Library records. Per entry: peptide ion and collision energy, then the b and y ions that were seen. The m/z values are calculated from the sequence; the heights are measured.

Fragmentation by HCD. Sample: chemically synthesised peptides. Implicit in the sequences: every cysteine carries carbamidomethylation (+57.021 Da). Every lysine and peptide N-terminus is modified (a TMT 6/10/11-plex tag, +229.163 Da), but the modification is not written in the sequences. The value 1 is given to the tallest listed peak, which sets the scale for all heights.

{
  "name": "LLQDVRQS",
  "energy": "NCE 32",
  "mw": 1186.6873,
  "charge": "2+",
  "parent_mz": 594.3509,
  "peaks": [[234.108, 0.02, "y2+"], [343.254, 0.10, "b1+"], [390.210, 0.02, "y3+"], [456.338, 0.06, "b2+"], [477.800, 0.17, "b6++"], [489.278, 1.00, "y4+"], [541.830, 0.07, "b7++"], [584.397, 0.05, "b3+"], [604.305, 0.02, "y5+"], [699.424, 0.95, "b4+"], [732.363, 0.03, "y6+"], [798.492, 0.06, "b5+"], [845.448, 0.10, "y7+"]]
}

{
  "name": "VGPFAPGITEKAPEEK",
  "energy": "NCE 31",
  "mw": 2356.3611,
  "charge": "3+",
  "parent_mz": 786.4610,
  "peaks": [[329.239, 1.00, "b1+"], [366.210, 0.03, "y4++"], [376.276, 0.35, "y1+"], [386.260, 0.48, "b2+"], [483.313, 0.03, "b3+"], [505.318, 0.22, "y2+"], [580.358, 0.47, "y6++"], [630.381, 0.22, "b4+"], [634.361, 0.05, "y3+"], [644.879, 0.15, "y7++"], [695.403, 0.24, "y8++"], [701.418, 0.64, "b5+"], [731.414, 0.95, "y4+"], [751.945, 0.05, "y9++"], [778.466, 0.60, "b11++"], [780.456, 0.36, "y10++"], [802.451, 0.35, "y5+"], [813.985, 0.71, "b12++"], [828.982, 0.84, "y11++"], [855.493, 0.10, "b7+"], [864.501, 0.13, "y12++"], [927.032, 0.09, "b14++"], [938.035, 0.04, "y13++"], [968.577, 0.06, "b8+"], [986.561, 0.15, "y14++"], [991.554, 0.07, "b15++"], [1015.072, 0.44, "y15++"], [1069.624, 0.02, "b9+"], [1159.709, 0.02, "y6+"], [1198.667, 0.05, "b10+"]]
}

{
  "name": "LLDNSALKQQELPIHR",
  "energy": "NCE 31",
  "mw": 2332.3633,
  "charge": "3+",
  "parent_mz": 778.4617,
  "peaks": [[175.119, 0.98, "y1+"], [312.178, 0.13, "y2+"], [343.254, 0.40, "b1+"], [456.338, 0.14, "b2+"], [522.315, 0.46, "y4+"], [571.365, 0.73, "b3+"], [635.399, 0.46, "y5+"], [657.413, 0.43, "b8++"], [685.408, 0.12, "b4+"], [689.412, 0.21, "y9++"], [721.443, 0.33, "b9++"], [745.954, 0.51, "y10++"], [764.441, 0.26, "y6+"], [781.472, 0.10, "y11++"], [785.472, 0.23, "b10++"], [824.988, 0.10, "y12++"], [843.477, 0.17, "b6+"], [849.993, 0.89, "b11++"], [882.010, 1.00, "y13++"], [892.500, 0.24, "y7+"], [906.535, 0.81, "b12++"], [939.523, 0.34, "y14++"], [955.062, 0.10, "b13++"], [956.561, 0.13, "b7+"], [996.065, 0.54, "y15++"], [1011.604, 0.48, "b14++"], [1020.559, 0.23, "y8+"], [1080.133, 0.79, "b15++"], [1377.816, 0.06, "y9+"]]
}

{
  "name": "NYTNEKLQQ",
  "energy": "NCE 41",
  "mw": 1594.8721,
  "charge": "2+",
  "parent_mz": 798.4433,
  "peaks": [[147.076, 0.04, "y1+"], [275.135, 0.03, "y2+"], [344.213, 1.00, "b1+"], [507.276, 0.50, "b2+"], [604.837, 0.50, "b6++"], [608.324, 0.39, "b3+"], [661.379, 0.15, "b7++"], [722.367, 0.45, "b4+"], [725.409, 0.10, "b8++"], [745.477, 0.23, "y4+"], [851.410, 0.69, "b5+"], [874.520, 0.09, "y5+"], [988.562, 0.12, "y6+"], [1089.610, 0.11, "y7+"], [1208.668, 0.02, "b6+"], [1252.673, 0.07, "y8+"]]
}

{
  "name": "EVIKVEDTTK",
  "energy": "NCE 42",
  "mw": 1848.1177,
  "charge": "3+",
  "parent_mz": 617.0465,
  "peaks": [[359.213, 1.00, "b1+"], [376.276, 0.51, "y1+"], [458.281, 0.65, "b2+"], [464.815, 0.35, "b4++"], [477.323, 0.22, "y2+"], [514.349, 0.12, "b5++"], [571.365, 0.32, "b3+"], [578.371, 0.65, "y3+"], [578.871, 0.15, "b6++"], [636.384, 0.55, "b7++"], [639.887, 0.13, "y7++"], [686.908, 0.05, "b8++"], [693.398, 0.22, "y4+"], [696.429, 0.12, "y8++"], [737.432, 0.04, "b9++"], [745.963, 0.13, "y9++"], [822.441, 0.25, "y5+"], [921.509, 0.20, "y6+"], [928.623, 0.02, "b4+"], [1027.692, 0.01, "b5+"], [1271.761, 0.04, "b7+"], [1278.767, 0.02, "y7+"]]
}

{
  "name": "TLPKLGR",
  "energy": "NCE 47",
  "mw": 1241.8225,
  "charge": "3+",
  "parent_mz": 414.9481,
  "peaks": [[175.119, 1.00, "y1+"], [232.140, 0.25, "y2+"], [331.218, 0.88, "b1+"], [345.224, 0.17, "y3+"], [400.271, 0.25, "y5++"], [444.302, 0.78, "b2+"], [449.810, 0.20, "b4++"], [456.813, 0.08, "y6++"], [702.482, 0.03, "y4+"], [799.535, 0.08, "y5+"]]
}

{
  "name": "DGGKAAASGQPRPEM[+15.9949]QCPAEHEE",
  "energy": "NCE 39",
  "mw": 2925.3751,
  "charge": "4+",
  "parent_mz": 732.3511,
  "peaks": [[148.060, 0.04, "y1+"], [277.103, 0.05, "y2+"], [345.197, 0.35, "b1+"], [408.753, 0.15, "b4++"], [414.162, 1.00, "y3+"], [444.271, 0.26, "b5++"], [459.240, 0.04, "b3+"], [479.790, 0.38, "b6++"], [515.308, 0.39, "b7++"], [518.963, 0.26, "b12+++"], [543.205, 0.12, "y4+"], [558.824, 0.28, "b8++"], [587.335, 0.27, "b9++"], [594.328, 0.46, "b14+++"], [643.340, 0.42, "b15+++"], [651.364, 0.80, "b10++"], [686.026, 0.58, "b16+++"], [699.891, 0.08, "b11++"], [711.294, 0.20, "y6+"], [739.370, 0.84, "b17+++"], [771.721, 0.09, "b18+++"], [777.941, 0.05, "b12++"], [795.400, 0.43, "b19+++"], [838.414, 0.46, "b20+++"], [890.989, 0.09, "b14++"], [1108.551, 0.07, "b17++"], [1301.721, 0.05, "b10+"]]
}